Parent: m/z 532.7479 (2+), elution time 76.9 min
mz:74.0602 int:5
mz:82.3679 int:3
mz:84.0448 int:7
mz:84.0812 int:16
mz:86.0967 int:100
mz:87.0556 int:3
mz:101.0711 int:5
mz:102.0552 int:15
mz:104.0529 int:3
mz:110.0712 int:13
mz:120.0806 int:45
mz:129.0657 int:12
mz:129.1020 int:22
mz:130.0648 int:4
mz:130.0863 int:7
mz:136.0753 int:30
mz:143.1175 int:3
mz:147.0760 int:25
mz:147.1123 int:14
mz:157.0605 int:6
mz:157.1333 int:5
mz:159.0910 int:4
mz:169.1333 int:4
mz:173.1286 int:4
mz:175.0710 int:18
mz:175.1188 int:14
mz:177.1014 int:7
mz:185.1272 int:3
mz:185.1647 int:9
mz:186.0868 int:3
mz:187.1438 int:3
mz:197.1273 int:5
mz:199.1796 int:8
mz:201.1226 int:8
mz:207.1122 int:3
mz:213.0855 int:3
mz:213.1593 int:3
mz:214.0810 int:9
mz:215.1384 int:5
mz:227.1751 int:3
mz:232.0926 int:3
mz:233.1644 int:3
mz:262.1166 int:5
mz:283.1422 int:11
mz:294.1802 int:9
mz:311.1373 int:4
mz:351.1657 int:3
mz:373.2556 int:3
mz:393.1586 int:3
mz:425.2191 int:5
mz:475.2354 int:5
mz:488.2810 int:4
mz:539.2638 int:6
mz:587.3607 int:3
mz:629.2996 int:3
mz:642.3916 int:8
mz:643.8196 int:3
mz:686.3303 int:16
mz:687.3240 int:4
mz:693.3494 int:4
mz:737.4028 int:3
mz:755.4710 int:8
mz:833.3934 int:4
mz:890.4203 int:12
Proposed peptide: SSGFFNMFK
Confidence in the match: very high
Alternatives: none
PTMs: none; Molecular formula: C50H69N11O13S; Theoretical neutral mass: 1063.4797 Da; Cleavages seen: 7 of 8; Order not fixed by the main ion series: none
Assignments: 84.0812 immonium K-NH3, 87.0556 immonium N, 104.0529 immonium M, 120.0806 immonium F, 129.1020 y1-H2O, 130.0863 y1-NH3, 147.0760 a2, 147.1123 y1, 157.0605 b2-H2O, 175.0710 b2, 214.0810 b3-H2O, 232.0926 b3, 294.1802 y2, 393.1586 int(FNM), 425.2191 y3, 539.2638 y4, 686.3303 y5, 833.3934 y6, 890.4203 y7

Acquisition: The sample analysed here came from Nasonia vitripennis. enzyme=trypsin. Note that the instrument was Q Exactive HF.